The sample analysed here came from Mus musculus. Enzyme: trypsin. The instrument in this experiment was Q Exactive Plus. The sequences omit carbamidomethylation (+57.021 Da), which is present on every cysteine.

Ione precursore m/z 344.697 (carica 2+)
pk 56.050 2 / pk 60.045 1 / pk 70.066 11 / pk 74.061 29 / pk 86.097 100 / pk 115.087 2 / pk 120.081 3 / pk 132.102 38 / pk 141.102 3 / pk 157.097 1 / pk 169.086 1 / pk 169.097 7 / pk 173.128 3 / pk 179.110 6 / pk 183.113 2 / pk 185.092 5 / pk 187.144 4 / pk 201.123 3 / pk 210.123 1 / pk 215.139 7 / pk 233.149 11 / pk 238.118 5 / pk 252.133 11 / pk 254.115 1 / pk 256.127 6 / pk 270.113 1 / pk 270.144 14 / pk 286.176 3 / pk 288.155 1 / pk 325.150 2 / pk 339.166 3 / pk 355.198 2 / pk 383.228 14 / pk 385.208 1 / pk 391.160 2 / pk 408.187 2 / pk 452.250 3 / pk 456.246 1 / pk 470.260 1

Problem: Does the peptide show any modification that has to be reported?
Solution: Nope.

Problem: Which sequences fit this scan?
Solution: LSSPATL, fairly high

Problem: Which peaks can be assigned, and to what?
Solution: 132.102 y1, 233.149 y2, 201.123 b2, 288.155 b3, 385.208 b4, 456.246 b5, 215.139 y2-18, 286.176 y3-18, 383.228 y4-18, 470.260 y5-18, 183.113 b2-18, 270.144 b3-18, 173.128 a2, 141.102 int(PA-28), 157.097 int(SP-28), 169.097 int(PA), 185.092 int(SP), 238.118 int(SPA-18), 256.127 int(SPA), 60.045 imm. S, 70.066 imm. P, 74.061 imm. T, 86.097 imm. L/I